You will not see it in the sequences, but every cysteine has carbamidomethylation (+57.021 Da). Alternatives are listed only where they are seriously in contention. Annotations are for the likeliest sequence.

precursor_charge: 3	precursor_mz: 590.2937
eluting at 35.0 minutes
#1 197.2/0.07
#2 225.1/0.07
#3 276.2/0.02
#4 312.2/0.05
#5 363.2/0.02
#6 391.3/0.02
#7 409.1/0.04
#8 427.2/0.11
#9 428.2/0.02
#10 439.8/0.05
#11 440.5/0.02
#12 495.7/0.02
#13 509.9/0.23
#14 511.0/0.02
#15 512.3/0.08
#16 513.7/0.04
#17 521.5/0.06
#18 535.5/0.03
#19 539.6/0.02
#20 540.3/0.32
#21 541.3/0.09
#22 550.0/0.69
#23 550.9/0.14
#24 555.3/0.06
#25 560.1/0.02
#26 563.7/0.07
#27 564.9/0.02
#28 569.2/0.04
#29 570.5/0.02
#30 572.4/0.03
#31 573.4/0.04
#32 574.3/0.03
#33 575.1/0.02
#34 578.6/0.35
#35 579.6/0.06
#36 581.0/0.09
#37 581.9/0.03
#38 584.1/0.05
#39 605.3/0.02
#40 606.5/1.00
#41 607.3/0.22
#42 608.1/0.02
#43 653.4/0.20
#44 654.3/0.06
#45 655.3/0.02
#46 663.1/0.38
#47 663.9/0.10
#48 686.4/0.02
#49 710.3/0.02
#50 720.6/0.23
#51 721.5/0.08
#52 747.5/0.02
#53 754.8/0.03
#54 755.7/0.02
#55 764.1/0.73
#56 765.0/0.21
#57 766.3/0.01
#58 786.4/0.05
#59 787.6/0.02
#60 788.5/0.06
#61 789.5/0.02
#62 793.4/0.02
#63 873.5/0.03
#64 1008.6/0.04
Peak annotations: 391.3 is y(3) +DEK | 439.8 is y(7)^2+ | 521.5 is y(8)^2+ +Y | 550.0 is y(9)^2+ +G | 606.5 is y(10)^2+ +L | 663.1 is y(11)^2+ +I | 720.6 is y(12)^2+ +D | 764.1 is y(13)^2+ +S | 509.9 is y(13)^3+ | 225.1 is b(2)-H2O | 312.2 is b(3)-H2O | 427.2 is b(4)-H2O | 540.3 is b(5)-H2O | 653.4 is b(6)-H2O | 873.5 is b(8)-H2O | 428.2 is b(4)-H2O M+1 | 541.3 is b(5)-H2O M+1 | 654.3 is b(6)-H2O M+1
Leading candidate: EISDILGYMLDKDEK (very high, 99%)
Mods: none | Calculated monoisotopic mass: 1767.8601 Da | Mass error: -0.4 ppm | Measured neutral mass: 1767.859 Da | Order not shown by the fragments: E1-I2, M9-K12, D13-K15

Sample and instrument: The sample was taken from Eubacterium limosum. Conditions of this sample: strain: ATCC 8486; material: cells; medium: defined medium with 50 mM proline betaine; treatment: growth substrate proline betaine. Digestion protease: trypsin. The spectra were recorded on Orbitrap Fusion. Fragment tolerance: 0.5 m/z.